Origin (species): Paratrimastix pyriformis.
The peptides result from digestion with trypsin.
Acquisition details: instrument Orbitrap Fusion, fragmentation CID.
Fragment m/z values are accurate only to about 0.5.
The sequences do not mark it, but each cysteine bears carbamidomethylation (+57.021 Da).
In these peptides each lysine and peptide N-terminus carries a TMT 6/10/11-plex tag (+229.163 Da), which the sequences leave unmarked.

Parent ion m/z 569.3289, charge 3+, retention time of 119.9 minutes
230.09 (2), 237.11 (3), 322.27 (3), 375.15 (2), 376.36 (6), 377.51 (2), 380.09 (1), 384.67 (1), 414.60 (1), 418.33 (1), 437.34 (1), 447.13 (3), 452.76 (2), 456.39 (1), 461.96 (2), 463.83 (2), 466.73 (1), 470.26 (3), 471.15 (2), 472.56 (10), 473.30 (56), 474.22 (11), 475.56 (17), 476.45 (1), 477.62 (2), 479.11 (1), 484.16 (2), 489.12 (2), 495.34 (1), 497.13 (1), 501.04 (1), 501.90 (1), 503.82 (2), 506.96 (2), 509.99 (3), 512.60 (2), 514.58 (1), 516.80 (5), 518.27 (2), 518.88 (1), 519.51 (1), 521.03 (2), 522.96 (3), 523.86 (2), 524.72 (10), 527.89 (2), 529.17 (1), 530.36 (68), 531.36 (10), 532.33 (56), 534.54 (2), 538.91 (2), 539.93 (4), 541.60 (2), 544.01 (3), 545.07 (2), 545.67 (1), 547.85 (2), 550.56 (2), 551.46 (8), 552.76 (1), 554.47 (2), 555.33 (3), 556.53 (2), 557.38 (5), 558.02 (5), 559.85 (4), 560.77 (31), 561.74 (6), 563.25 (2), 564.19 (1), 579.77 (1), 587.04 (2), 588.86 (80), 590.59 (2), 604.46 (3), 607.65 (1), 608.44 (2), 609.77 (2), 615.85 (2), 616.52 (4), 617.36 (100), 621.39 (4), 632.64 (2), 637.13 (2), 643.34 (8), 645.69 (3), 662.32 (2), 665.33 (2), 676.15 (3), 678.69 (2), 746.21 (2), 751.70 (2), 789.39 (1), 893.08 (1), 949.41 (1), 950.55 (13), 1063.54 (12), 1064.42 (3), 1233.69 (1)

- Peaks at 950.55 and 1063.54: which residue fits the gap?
  The two peaks differ by 112.99; this matches leucine or isoleucine (L/I), residue mass 113.08.

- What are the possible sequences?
  MAAGADFGLLGPK
Assignment confidence: 99%

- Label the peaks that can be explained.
  322.27  y4^2+
376.36  y1
377.51  y1 M+1
472.56  y7-NH3^2+
473.30  y2
474.22  y2 M+1
475.56  b8^2+
530.36  y3
531.36  y3 M+1
532.33  b9^2+
588.86  b10^2+
617.36  b11^2+
643.34  y4
746.21  b6
950.55  b8
1063.54  b9
1064.42  b9 M+1

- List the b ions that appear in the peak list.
  b6, b8, b9, b10 and b11.